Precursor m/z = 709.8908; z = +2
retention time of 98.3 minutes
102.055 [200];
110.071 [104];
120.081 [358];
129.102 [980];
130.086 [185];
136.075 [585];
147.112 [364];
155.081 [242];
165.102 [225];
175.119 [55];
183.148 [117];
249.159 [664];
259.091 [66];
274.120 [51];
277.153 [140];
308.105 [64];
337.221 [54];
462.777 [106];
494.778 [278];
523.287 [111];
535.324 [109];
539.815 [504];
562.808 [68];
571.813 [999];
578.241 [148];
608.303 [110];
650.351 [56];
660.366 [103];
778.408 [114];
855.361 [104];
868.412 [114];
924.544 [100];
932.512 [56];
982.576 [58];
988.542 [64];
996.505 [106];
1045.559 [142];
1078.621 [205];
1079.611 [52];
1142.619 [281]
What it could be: {"YLPGPLQDM(ox)LKK": "99%"}
Error: +2.2 ppm; Explained intensity: 76%; Neutral mass: 1417.767 Da; Residues the ladder does not order: Y1-L2, P5-L6, M9-K11
Annotated peaks:
147.112,y(1)
535.324,y(4)
650.351,y(5)
778.408,y(6)
988.542,y(8)
494.778,y(8)++
1045.559,y(9)
523.287,y(9)++
1142.619,y(10)
571.813,y(10)++
277.153,b(2)
129.102,y(1)-H2O
130.086,y(1)-NH3
924.544,y(8)-CH4SO
462.777,y(8)-CH4SO++
1078.621,y(10)-CH4SO
539.815,y(10)-CH4SO++
562.808,y(10)-H2O++
249.159,a(2)
155.081,internal-PG
608.303,internal-PGPLQD
136.075,imm(Y)

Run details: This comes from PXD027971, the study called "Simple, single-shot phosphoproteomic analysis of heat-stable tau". Species listed for the study: Macaca mulatta and Rattus norvegicus. The sample: material: dorsolateral prefrontal cortex; time: 28.6 years of age; age group: aged; extract: heat-stable fraction, total lysate (unenriched). Enzyme used for proteolysis: trypsin. The mass spectrometer used for acquisition was Q Exactive.